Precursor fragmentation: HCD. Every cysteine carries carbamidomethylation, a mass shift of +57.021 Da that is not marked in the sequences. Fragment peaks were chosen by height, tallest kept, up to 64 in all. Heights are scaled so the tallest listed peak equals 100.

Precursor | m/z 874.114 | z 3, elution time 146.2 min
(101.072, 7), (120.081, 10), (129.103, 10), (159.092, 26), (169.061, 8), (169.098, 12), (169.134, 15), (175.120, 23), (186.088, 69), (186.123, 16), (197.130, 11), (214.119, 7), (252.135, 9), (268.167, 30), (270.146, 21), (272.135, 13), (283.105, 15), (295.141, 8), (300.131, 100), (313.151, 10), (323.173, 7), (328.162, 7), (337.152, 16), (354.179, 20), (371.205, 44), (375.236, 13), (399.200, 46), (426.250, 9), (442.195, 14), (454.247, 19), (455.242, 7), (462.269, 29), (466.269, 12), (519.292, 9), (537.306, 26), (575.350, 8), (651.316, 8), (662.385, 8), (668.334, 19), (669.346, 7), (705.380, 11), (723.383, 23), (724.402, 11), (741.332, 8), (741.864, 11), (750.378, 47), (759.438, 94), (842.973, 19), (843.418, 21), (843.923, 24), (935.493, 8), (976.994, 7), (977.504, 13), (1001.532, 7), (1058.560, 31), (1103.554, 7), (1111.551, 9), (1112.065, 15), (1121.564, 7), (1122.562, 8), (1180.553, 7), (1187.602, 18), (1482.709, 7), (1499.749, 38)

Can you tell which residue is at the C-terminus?
Arginine (R).

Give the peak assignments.
m/z 175.12: y1 +R
m/z 375.24: y3 +SI
m/z 462.27: y4 +S
m/z 575.35: y5 +L
m/z 662.39: y6 +S
m/z 759.44: y7 +P
m/z 1001.53: y9 +QN
m/z 1058.56: y10 +G
m/z 1187.60: y11 +E
m/z 1499.75: y14 +PSQ
m/z 750.38: y14^2+
m/z 843.42: y15^2+ +W
m/z 976.99: y18^2+ +PVA
m/z 186.09: b2 +AN
m/z 300.13: b3 +N
m/z 399.20: b4 +V
m/z 668.33: b7 +PAT
m/z 935.49: b10 +PVA
m/z 1482.71: y14-NH3
m/z 741.86: y14-NH3^2+
m/z 169.06: b2-NH3
m/z 283.11: b3-NH3
m/z 651.32: b7-NH3
m/z 1103.55: b11-H2O
m/z 272.14: a3
m/z 371.21: a4
m/z 169.10: int. PA
m/z 169.13: int. VP-CO
m/z 186.12: int. NV-CO
m/z 197.13: int. VP
m/z 214.12: int. NV
m/z 252.14: int. PAT-H2O
m/z 268.17: int. VPA
m/z 270.15: int. PAT
m/z 295.14: int. PSQ-H2O
m/z 313.15: int. PSQ
m/z 328.16: int. NNV
m/z 442.20: int. PSQE
m/z 454.25: int. PVAW
m/z 466.27: int. PATPV
m/z 537.31: int. PATPVA
m/z 101.07: imm. Q
m/z 159.09: imm. W
m/z 843.92: y15^2+ 13C
m/z 977.50: y18^2+ 13C

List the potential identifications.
{"ANNVPATPVAWPSQEGQNPSLSSIR": 0.99}

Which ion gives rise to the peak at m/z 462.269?
The ion y4 accounts for m/z 462.269: the last 4 residues (SSIR), charge 1+.

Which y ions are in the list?
y1, y3, y4, y5, y6, y7, y9, y10, y11, y14, y15 and y18.

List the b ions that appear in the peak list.
b2, b3, b4, b7 and b10.